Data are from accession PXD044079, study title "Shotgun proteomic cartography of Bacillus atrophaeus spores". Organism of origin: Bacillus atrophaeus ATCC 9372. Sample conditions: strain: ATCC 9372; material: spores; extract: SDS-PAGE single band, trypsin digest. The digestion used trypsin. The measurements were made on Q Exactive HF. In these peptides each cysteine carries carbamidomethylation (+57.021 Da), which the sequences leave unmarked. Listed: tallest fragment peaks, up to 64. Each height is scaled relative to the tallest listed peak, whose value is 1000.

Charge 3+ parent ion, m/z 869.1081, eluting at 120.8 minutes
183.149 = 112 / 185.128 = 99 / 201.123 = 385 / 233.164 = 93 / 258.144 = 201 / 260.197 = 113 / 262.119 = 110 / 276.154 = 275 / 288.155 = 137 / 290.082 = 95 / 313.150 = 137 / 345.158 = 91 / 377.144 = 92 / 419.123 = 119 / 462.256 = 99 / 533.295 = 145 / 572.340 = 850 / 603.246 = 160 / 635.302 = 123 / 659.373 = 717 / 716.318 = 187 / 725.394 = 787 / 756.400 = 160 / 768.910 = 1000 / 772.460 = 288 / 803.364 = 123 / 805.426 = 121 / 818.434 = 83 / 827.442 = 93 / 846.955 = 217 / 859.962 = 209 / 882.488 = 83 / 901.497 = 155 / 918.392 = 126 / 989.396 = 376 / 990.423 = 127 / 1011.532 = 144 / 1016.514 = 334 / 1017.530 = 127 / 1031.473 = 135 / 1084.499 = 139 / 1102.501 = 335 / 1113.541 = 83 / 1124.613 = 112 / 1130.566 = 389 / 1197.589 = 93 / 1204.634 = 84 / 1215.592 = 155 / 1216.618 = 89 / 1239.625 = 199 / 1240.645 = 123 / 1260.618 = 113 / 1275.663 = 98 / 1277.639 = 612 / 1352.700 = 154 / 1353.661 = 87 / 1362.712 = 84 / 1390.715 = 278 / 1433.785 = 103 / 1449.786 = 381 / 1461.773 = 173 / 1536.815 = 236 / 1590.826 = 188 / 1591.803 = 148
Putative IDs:
1. ALCEELSADLLIFNDELSPSQLK | 0.99
Molecular formula: C114H185N27O40S | Calculated monoisotopic mass: 2604.2993 Da | Matched intensity: 42% | Cleavages seen: 15 of 22 | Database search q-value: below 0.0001 | Protein match: GTPase HflX (hflX, A0ABN3Z9Y5) | Location: 71-93 | Organism: Bacillus atrophaeus
Marked peaks: 185.128 [b2], 260.197 [y2], 313.150 [int PSQ], 345.158 [b3], 377.144 [int FND], 419.123 [int CEE], 572.340 [y5], 603.246 [b5], 659.373 [y6], 716.318 [b6], 772.460 [y7], 803.364 [b7], 901.497 [y8], 1016.514 [y9], 1084.499 [b10-H2O], 1102.501 [b10], 1113.541 [y10-NH3], 1130.566 [y10], 1197.589 [b11-H2O], 1215.592 [b11], 1260.618 [y11-NH3], 1277.639 [y11], 1390.715 [y12]